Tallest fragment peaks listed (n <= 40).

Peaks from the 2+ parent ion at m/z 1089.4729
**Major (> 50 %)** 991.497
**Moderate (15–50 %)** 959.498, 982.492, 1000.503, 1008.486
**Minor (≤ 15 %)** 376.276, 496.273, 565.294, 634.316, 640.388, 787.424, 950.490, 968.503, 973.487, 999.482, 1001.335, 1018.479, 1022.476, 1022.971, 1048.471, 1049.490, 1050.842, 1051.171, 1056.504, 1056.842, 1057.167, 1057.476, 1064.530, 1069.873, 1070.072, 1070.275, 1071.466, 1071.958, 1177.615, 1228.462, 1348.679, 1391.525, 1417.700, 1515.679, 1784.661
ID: (+229.16)-HES(+79.97)S(+79.97)GNLNYM(+15.99)YTK(+229.16)
Match probability: 0.90
Calculated mass: 2176.9307 Da | Mass error: +0.2 ppm | Matched intensity: 16% | Backbone bonds with an ion: 9 of 12 | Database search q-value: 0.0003 | Protein match: Uncharacterized protein (PF3D7_1021700, Q8IJI6) | Observed mass: 2176.931 Da
Marked peaks: y1 (376.276) | b2 (496.273) | b3-H3PO4 (565.294) | y3 (640.388) | y4 (787.424) | y5 (950.490) | b6 (1001.335) | precursor-CH4SO(2+) (1057.476) | y6 (1064.530) | y7 (1177.615) | b8 (1228.462) | y9 (1348.679) | b9 (1391.525) | y10-H3PO4 (1417.700) | y10 (1515.679) | b12-H2O (1784.661)

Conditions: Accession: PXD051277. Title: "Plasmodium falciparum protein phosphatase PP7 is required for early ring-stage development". The sample was obtained from Plasmodium falciparum 3D7. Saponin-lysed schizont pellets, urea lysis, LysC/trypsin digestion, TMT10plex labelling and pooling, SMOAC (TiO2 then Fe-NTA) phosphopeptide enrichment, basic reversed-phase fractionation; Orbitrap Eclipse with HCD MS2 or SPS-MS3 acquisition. Proteolysis: trypsin. Mass spectrometer: Orbitrap Eclipse. Fragmentation method: CID.